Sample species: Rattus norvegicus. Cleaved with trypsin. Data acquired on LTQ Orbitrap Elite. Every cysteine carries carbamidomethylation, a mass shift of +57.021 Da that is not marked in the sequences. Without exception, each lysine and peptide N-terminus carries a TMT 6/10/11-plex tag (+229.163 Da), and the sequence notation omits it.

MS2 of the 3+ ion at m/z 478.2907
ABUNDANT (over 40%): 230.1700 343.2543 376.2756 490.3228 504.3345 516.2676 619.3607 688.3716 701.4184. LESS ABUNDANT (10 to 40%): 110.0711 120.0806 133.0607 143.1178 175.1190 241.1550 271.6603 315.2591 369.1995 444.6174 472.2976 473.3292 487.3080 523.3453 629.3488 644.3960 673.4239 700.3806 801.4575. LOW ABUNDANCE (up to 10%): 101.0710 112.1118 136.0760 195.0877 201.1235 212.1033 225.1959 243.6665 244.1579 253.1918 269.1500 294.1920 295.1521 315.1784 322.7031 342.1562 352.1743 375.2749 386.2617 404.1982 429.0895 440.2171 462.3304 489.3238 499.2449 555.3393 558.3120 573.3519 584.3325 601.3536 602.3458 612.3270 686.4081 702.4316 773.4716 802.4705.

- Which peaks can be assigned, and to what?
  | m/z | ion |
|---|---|
| 376.28 | y(1) |
| 504.33 | y(2) |
| 619.36 | y(3) |
| 343.25 | b(1) |
| 490.32 | b(2) |
| 644.40 | b(4) |
| 701.42 | b(5) |
| 487.31 | y(2)-NH3 |
| 244.16 | y(2)-NH3++ |
| 601.35 | y(3)-H2O |
| 315.26 | a(1) |
| 462.33 | a(2) |
| 673.42 | a(5) |
| 212.10 | int PGG |
| 440.22 | int PGGLD |
| 101.07 | imm. Q |
| 120.08 | imm. F |
| 230.17 | tag ion |

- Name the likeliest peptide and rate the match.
  LFPGGLDQK (0.99)

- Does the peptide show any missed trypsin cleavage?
  None were missed.

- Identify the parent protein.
  Calreticulin (Calr, P18418), residues 112 to 120.